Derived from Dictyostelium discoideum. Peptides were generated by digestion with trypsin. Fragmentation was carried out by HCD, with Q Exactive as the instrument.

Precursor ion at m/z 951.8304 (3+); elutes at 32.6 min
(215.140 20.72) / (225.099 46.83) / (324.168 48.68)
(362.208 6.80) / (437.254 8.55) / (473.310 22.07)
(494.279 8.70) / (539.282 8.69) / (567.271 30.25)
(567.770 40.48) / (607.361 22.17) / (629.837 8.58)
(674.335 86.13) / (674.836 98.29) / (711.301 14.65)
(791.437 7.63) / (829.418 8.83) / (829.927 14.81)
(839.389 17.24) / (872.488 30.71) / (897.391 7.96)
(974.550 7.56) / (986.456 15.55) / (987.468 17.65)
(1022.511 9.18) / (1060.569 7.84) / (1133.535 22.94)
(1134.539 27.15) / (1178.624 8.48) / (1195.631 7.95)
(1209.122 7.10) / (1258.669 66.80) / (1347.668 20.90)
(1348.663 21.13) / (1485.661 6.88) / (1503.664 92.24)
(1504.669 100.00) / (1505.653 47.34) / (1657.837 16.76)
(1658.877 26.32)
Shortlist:
#1 SHVLGITTPTSTPNSTPTSTPNSTPTKK at M+1 (fair)
#2 SHVLGITTPTSTPN[Deamidated]STPTSTPNSTPTKK (speculative)
The extra dalton could be deamidation or an isotope peak.
Source protein: Uncharacterized protein (DDB_G0292650, Q54CW9)
Fragment ions under the best match: b2 225.099 | b3 324.168 | b4 437.254 | y4 473.310 | b5 494.279 | b6 607.361 | y12^2+ 629.837 | b8-H2O 791.437 | y16^2+ 829.418 | y16^2+ M+1 829.927 | y8 872.488 | y20^2+ 1022.511 | y10 1060.569 | b12 1195.631 | y12 1258.669 | y16 1657.837